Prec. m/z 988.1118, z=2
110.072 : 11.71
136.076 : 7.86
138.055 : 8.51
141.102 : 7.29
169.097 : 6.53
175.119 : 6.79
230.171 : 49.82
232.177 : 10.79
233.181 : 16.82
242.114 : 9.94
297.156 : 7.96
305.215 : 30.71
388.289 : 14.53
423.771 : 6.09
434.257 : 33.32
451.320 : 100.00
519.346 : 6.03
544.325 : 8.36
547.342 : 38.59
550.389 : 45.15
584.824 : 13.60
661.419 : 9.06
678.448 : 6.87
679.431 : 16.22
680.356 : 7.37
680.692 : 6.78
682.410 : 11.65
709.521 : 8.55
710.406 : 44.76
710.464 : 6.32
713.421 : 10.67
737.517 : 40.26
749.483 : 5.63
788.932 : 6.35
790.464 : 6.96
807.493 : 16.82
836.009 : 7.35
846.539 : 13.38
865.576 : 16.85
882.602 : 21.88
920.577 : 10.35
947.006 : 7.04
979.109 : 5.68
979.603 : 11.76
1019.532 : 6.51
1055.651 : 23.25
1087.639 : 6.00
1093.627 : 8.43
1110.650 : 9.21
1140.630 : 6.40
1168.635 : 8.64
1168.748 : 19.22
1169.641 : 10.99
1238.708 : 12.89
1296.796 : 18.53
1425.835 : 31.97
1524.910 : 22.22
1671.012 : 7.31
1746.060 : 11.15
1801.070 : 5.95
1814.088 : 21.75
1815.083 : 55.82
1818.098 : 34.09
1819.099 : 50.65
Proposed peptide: (tmtpro)-K(tmtpro)QW(kyn)LQEVK(tmtpro) 0.90
Chemical formula: C72[13C]21H154N16[15N]6O23 | Theoretical neutral mass: 1974.2084 Da | Matched intensity: 41% | Backbone bonds with an ion: 7 of 7 | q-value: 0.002 | Measured neutral mass: 1974.209 Da
Ion assignments:
110.072 : 11.71 <?>
136.076 : 7.86 <?>
138.055 : 8.51 <?>
141.102 : 7.29 <?>
169.097 : 6.53 <?>
175.119 : 6.79 <?>
230.171 : 49.82 <?>
232.177 : 10.79 <?>
233.181 : 16.82 <?>
242.114 : 9.94 <?>
297.156 : 7.96 <?>
305.215 : 30.71 <whole tag>
388.289 : 14.53 <?>
423.771 : 6.09 <?>
434.257 : 33.32 <?>
451.320 : 100.00 <y1+>
519.346 : 6.03 <?>
544.325 : 8.36 <?>
547.342 : 38.59 <?>
550.389 : 45.15 <y2+>
584.824 : 13.60 <?>
661.419 : 9.06 <y3-H2O+>
678.448 : 6.87 <?>
679.431 : 16.22 <y3+>
680.356 : 7.37 <?>
680.692 : 6.78 <?>
682.410 : 11.65 <?>
709.521 : 8.55 <a1+>
710.406 : 44.76 <?>
710.464 : 6.32 <?>
713.421 : 10.67 <b6++>
737.517 : 40.26 <b1+>
749.483 : 5.63 <?>
788.932 : 6.35 <?>
790.464 : 6.96 <y4-NH3+>
807.493 : 16.82 <y4+>
836.009 : 7.35 <?>
846.539 : 13.38 <?>
865.576 : 16.85 <b2+>
882.602 : 21.88 <?>
920.577 : 10.35 <y5+>
947.006 : 7.04 <?>
979.109 : 5.68 <p-H2O++>
979.603 : 11.76 <p-NH3++>
1019.532 : 6.51 <?>
1055.651 : 23.25 <b3+>
1087.639 : 6.00 <?>
1093.627 : 8.43 <y6-NH3+>
1110.650 : 9.21 <y6+>
1140.630 : 6.40 <?>
1168.635 : 8.64 <?>
1168.748 : 19.22 <?>
1169.641 : 10.99 <?>
1238.708 : 12.89 <y7+>
1296.796 : 18.53 <b5+>
1425.835 : 31.97 <b6+>
1524.910 : 22.22 <b7+>
1671.012 : 7.31 <?>
1746.060 : 11.15 <?>
1801.070 : 5.95 <?>
1814.088 : 21.75 <?>
1815.083 : 55.82 <?>
1818.098 : 34.09 <?>
1819.099 : 50.65 <?>

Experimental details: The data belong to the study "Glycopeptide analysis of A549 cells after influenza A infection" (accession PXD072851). Cleaved with trypsin. Fragmentation technique: HCD.